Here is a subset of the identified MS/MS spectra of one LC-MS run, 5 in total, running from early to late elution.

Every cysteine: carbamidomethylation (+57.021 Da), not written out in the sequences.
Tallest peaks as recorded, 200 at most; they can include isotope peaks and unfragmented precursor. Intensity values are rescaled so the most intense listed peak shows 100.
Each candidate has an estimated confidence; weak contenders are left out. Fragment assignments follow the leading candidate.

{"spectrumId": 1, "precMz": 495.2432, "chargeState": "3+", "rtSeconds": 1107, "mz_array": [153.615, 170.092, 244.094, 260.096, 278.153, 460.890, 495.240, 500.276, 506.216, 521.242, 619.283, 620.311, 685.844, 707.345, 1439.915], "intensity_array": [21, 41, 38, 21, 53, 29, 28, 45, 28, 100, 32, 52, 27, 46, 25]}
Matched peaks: 278.153 -> y2, 521.242 -> y4, 620.311 -> y5, 707.345 -> y6, 500.276 -> b4, 244.094 -> NE internal
Ranking:
  KIEEYNSVNEMK (prob. 90%)
Error: +3.6 ppm
Neutral mass: 1482.708 Da
Residues the ladder does not order: K1-E4, Y5-N6, N9-E10, M11-K12

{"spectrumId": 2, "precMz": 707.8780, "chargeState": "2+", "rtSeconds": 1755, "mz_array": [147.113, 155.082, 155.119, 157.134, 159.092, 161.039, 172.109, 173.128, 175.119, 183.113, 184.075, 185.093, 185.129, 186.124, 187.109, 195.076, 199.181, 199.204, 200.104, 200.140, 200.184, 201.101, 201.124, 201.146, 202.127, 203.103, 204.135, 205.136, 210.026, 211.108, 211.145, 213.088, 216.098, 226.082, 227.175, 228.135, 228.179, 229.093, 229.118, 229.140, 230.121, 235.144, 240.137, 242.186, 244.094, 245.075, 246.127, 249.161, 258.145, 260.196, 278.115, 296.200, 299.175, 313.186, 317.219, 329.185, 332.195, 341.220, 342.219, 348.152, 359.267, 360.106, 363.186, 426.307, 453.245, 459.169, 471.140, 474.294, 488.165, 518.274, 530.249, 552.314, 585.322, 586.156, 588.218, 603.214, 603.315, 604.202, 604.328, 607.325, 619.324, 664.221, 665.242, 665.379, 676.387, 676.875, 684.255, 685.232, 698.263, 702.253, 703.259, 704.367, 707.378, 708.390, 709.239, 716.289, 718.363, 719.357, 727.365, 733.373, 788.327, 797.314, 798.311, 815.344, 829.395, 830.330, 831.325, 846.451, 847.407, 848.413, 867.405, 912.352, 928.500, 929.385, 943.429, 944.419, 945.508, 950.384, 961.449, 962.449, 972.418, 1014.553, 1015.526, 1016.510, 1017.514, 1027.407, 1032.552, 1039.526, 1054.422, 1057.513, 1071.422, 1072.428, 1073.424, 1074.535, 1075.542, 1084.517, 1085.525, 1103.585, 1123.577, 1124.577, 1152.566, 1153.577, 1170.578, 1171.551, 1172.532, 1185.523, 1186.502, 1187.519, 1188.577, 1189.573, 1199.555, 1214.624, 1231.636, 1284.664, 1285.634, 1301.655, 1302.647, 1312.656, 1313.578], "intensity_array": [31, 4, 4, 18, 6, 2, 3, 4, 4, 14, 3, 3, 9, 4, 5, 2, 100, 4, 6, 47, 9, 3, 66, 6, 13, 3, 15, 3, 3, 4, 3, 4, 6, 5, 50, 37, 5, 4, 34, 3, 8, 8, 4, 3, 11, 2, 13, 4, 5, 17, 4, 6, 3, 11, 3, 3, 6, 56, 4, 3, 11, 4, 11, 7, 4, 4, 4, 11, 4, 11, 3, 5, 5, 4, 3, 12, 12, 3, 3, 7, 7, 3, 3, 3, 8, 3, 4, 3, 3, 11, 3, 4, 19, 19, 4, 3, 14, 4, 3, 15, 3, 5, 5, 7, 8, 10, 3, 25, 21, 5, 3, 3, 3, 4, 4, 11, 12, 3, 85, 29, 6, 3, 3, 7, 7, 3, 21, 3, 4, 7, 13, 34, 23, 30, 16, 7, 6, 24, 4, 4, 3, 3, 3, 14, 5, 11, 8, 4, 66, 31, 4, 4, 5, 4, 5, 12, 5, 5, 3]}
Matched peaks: 147.113 -> y1, 260.196 -> y2, 359.267 -> y3, 474.294 -> y4, 718.363 -> y6, 847.407 -> y7, 961.449 -> y8, 1074.535 -> y9, 1188.577 -> y10, 1301.655 -> y11, 227.175 -> b2, 341.220 -> b3, 242.186 -> y2-H2O, 585.322 -> y5-H2O, 829.395 -> y7-H2O, 944.419 -> y8-NH3, 1057.513 -> y9-NH3, 1171.551 -> y10-NH3, 199.181 -> a2, 200.140 -> LN-CO internal, 216.098 -> NE-CO internal, 226.082 -> NE-H2O internal, 228.135 -> LN internal, 244.094 -> NE internal, 245.075 -> ED internal, 360.106 -> DED internal, 488.165 -> NEDE internal, 228.179 -> b2 isotope, 848.413 -> y7 isotope, 962.449 -> y8 isotope, 1075.542 -> y9 isotope, 1189.573 -> y10 isotope, 1302.647 -> y11 isotope
Ranking:
  ILNINEDEDVIK (prob. 99%)
Error: +4.5 ppm
Neutral mass: 1413.741 Da
Residues the ladder does not order: D7-E8
Apparently also in the isolation window: ALQASVLNTWQGK (2+, m/z 708.39): 185.129 -> b2, 204.135 -> y2, 313.186 -> b3, 332.195 -> y3, 518.274 -> y4, 619.324 -> y5, 846.451 -> y7, 1032.552 -> y9, 1103.585 -> y10

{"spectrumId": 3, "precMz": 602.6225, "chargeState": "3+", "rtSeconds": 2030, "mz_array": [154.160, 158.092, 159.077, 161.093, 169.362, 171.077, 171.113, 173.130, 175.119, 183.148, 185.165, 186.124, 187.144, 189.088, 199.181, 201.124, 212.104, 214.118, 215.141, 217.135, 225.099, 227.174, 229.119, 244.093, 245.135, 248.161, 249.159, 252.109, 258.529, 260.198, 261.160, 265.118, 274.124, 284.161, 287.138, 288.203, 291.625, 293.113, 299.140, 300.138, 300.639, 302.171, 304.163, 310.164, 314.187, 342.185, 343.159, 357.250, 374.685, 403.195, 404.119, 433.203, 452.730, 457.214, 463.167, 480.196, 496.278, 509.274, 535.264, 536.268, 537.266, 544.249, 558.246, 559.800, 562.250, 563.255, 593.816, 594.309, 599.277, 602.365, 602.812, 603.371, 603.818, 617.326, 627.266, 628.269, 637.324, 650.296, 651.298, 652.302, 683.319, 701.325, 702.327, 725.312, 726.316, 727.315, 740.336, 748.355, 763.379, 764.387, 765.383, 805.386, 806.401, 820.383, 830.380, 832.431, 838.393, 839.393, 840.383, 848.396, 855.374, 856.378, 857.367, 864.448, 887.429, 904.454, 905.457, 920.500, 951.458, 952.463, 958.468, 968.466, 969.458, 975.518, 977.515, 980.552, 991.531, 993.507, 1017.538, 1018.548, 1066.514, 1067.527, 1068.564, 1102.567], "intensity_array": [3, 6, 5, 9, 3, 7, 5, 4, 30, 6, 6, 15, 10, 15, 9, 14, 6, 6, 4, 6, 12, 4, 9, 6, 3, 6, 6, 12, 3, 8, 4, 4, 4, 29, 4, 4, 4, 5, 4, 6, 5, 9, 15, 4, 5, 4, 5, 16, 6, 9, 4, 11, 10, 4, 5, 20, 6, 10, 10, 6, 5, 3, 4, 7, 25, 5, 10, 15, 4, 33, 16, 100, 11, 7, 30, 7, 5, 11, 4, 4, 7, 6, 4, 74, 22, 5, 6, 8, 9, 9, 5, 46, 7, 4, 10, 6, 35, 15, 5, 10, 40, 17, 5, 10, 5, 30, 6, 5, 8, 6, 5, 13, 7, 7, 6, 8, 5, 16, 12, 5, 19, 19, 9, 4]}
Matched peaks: 175.119 -> y1, 304.163 -> y2, 433.203 -> y3, 562.250 -> y4, 725.312 -> y5, 838.393 -> y6, 1066.514 -> y8, 252.109 -> b2, 480.196 -> b4, 627.266 -> b5, 740.336 -> b6, 855.374 -> b7, 968.466 -> b8, 158.092 -> y1-NH3, 287.138 -> y2-NH3, 820.383 -> y6-H2O, 463.167 -> b4-NH3, 563.255 -> y4 isotope, 628.269 -> b5 isotope, 726.316 -> y5 isotope, 727.315 -> y5 2nd isotope, 839.393 -> y6 isotope, 856.378 -> b7 isotope, 1067.527 -> y8 isotope
Ranking:
  NHNNFIDILYEEER (prob. 99%)
Error: +4.2 ppm
Neutral mass: 1804.846 Da
Residues the ladder does not order: N1-H2

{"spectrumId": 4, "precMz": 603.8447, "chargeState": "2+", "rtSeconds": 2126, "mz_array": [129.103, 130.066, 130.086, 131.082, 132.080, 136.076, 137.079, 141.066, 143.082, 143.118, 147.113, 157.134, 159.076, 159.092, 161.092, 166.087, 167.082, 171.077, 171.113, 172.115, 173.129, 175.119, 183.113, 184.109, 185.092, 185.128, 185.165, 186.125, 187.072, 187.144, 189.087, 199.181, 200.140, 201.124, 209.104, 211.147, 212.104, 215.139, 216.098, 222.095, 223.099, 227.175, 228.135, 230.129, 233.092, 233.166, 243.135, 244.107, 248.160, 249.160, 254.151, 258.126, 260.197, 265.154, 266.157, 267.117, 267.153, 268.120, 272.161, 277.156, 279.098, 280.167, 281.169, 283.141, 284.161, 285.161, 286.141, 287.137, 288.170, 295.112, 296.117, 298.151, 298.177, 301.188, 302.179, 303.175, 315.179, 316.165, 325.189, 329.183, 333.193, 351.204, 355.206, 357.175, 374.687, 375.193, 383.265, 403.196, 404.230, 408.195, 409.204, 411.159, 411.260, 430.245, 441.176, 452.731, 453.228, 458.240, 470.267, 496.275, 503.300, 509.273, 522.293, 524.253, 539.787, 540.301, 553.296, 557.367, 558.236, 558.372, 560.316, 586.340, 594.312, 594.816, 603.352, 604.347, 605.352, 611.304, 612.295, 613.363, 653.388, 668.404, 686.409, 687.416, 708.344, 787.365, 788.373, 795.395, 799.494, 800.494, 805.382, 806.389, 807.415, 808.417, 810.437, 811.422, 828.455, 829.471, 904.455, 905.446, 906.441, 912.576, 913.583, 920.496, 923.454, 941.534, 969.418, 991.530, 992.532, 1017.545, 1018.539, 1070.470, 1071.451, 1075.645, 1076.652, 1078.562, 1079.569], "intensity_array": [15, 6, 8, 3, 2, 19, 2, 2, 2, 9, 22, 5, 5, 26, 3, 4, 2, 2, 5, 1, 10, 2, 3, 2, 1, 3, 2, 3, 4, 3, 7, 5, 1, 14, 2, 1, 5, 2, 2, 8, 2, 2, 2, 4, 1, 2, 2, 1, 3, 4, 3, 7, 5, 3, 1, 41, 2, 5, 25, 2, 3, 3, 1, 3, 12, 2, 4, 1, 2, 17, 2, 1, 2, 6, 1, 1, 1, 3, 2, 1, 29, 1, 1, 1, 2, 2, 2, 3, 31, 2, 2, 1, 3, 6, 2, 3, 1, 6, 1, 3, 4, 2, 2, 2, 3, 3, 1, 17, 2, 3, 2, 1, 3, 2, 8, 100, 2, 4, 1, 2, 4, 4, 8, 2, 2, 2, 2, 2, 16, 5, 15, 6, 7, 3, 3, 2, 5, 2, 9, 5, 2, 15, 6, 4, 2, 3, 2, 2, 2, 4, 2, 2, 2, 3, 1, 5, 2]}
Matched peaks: 147.113 -> y1, 260.197 -> y2, 557.367 -> y5, 686.409 -> y6, 799.494 -> y7, 912.576 -> y8, 1075.645 -> y9, 295.112 -> b2, 408.195 -> b3, 129.103 -> y1-H2O, 130.086 -> y1-NH3, 668.404 -> y6-H2O, 267.117 -> a2, 280.167 -> PSL-H2O internal, 298.177 -> PSL internal, 411.260 -> PSLI internal, 136.076 -> imm. Y, 137.079 -> imm. Y isotope, 268.120 -> a2 isotope, 281.169 -> PSL-H2O internal isotope, 296.117 -> b2 isotope, 558.372 -> y5 isotope, 687.416 -> y6 isotope, 800.494 -> y7 isotope, 913.583 -> y8 isotope, 1076.652 -> y9 isotope
Ranking:
  MYIIEPSLIK (prob. 99%)
Error: +1.5 ppm
Neutral mass: 1205.675 Da
Residues the ladder does not order: P6-L8
Apparently also in the isolation window: VADALTNAVAHVDDM(+15.99)PNALSALSDLHAHK (5+, m/z 603.30): 171.113 -> b2, 286.141 -> b3, 355.206 -> y3, 357.175 -> b4, 605.352 -> y5, 807.415 -> y7, 920.496 -> y8, 991.530 -> y9, 1078.562 -> y10

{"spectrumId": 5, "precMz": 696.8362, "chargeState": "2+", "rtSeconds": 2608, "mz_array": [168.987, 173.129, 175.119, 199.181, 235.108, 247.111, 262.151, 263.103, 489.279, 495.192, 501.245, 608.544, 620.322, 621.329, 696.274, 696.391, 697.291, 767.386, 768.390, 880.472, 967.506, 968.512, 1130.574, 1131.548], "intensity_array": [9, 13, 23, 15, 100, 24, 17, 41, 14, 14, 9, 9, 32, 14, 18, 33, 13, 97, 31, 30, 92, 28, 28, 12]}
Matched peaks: 175.119 -> y1, 489.279 -> y4, 620.322 -> y5, 767.386 -> y6, 880.472 -> y7, 967.506 -> y8, 1130.574 -> y9, 263.103 -> b2, 495.192 -> b4-H2O, 235.108 -> a2, 621.329 -> y5 isotope, 768.390 -> y6 isotope, 968.512 -> y8 isotope
Ranking:
  DFYSIFMNSIR (prob. 99%)
Error: +2.5 ppm
Neutral mass: 1391.658 Da
Residues the ladder does not order: D1-F2, N8-I10

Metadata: Sample conditions: organism: Plasmodium falciparum; strain: NF54; extract: streptavidin pull-down of biotinylated proteins; method: nanoLC-MS/MS Orbitrap Exploris 480 DDA positive mode. Peptides were generated by digestion with trypsin. Fragmentation: HCD.